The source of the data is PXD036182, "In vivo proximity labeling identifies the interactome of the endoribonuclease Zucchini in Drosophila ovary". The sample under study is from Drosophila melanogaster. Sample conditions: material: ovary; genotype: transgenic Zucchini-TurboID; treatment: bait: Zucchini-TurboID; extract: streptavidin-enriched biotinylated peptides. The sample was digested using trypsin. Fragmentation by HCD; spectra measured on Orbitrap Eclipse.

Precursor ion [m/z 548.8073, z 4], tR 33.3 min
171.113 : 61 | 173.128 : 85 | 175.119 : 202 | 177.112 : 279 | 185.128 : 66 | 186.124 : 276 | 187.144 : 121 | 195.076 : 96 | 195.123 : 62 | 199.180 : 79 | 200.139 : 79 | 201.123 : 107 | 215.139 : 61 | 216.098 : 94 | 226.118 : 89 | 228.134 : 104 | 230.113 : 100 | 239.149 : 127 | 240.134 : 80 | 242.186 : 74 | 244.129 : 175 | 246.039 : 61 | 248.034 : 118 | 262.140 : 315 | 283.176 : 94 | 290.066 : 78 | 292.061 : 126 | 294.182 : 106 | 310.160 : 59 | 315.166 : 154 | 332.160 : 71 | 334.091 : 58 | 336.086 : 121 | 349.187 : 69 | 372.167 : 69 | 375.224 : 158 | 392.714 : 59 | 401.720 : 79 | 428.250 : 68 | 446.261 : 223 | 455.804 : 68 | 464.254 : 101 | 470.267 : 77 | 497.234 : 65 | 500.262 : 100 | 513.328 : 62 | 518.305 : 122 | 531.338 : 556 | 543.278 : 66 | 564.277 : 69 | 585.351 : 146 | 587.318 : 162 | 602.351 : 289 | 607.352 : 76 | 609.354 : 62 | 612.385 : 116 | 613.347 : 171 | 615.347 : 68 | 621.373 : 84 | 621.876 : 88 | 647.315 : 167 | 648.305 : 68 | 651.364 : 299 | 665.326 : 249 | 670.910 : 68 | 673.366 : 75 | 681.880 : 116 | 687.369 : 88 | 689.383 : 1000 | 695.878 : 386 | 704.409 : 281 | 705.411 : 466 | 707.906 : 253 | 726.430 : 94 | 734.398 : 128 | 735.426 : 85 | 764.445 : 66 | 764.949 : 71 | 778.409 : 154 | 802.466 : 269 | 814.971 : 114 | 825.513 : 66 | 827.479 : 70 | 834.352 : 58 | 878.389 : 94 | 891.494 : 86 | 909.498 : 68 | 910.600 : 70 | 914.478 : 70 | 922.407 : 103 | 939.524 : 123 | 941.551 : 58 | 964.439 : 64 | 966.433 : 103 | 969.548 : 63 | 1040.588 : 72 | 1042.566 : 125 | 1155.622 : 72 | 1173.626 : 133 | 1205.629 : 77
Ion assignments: y2 +DK at 262.140 | y3 +L at 375.224 | y4 +A at 446.261 | y6 +GV at 602.351 | y7 +S at 689.383 | y8 +I at 802.466 | y9 +H at 939.524 | y9^2 at 470.267 | y11 +SF at 1173.626 | y11^2 at 587.318 | y12^2 +K at 651.364 | y13^2 +I at 707.906 | y14^2 +I at 764.445 | y15^2 +T at 814.971 | y17^3 +SQ at 615.347 | b2 +K(cam)Y at 349.187 | b4 +SQ at 564.277 | b5 +T at 665.326 | b6 +I at 778.409 | b7 +I at 891.494 | b11^2 at 695.878 | b11^3 at 464.254 | b16^2 at 909.498 | y2-H2O at 244.129 | y4-H2O at 428.250 | y11-H2O at 1155.622 | b2-NH3 at 332.160 | b5-H2O at 647.315 | b5-NH3 at 648.305 | b11-NH3^2 at 687.369 | VA internal at 171.113 | IS-CO internal at 173.128 | AL internal at 185.128 | TI-CO internal at 187.144 | IS internal at 201.123 | TI internal at 215.139 | SQ internal at 216.098 | GVA internal at 228.134 | QT internal at 230.113 | IK internal at 242.186 | SGVA internal at 315.166 | SFH internal at 372.167 | KSFH internal at 500.262 | y14^2 13C at 764.949
Top candidate: K(cam)YSQTIIKSFHISGVALDK
Confidence in the match: tentative
Other candidates: (cam)-KYSQTIIKSFHISGVALDK [tentative]
The site of the modification is ambiguous.
Source protein: 39 kDa FK506-binding nuclear protein (Fkbp39, P54397)
Neutral mass: 2191.200 Da